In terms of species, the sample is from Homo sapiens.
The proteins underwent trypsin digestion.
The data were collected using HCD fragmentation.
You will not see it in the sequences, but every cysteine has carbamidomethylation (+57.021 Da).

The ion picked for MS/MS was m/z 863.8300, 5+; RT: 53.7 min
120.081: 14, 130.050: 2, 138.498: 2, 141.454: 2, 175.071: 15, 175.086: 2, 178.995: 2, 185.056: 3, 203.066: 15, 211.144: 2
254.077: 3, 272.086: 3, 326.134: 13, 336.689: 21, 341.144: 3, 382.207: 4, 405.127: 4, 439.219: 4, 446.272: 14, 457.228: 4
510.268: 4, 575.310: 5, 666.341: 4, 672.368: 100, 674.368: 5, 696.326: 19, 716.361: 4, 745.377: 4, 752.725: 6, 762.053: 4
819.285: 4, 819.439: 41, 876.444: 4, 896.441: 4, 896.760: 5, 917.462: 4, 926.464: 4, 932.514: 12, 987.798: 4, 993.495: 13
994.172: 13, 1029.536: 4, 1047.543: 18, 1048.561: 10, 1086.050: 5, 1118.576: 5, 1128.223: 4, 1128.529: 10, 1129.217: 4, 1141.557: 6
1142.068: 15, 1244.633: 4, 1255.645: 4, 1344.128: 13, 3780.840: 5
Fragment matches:
120.081,imm F
175.071,a2
185.056,b2-H2O
203.066,b2
211.144,int. IP
272.086,b3-H2O
336.689,y6++
341.144,int. PNE
382.207,int. PLGN
405.127,b4
446.272,y4
510.268,int. PLGNQ
575.310,y5
672.368,y6
716.361,int. PNELYV
819.439,y7
896.441,b22+++
932.514,y8
1029.536,y9-H2O
1047.543,y9
1118.576,y10
1128.223,b29+++
1344.128,b22++
Putative peptide: DSSDPNELYVNHKVYTRHMTWIPLGNQADLFPEGTIR picked at isotope +1 0.90
Mods: none
Elemental formula: C192H289N53O59S
Cleavages seen: 10 of 36
Source protein: DNA-directed RNA polymerases I and III subunit RPAC1 (POLR1C, O15160)
Species: Homo sapiens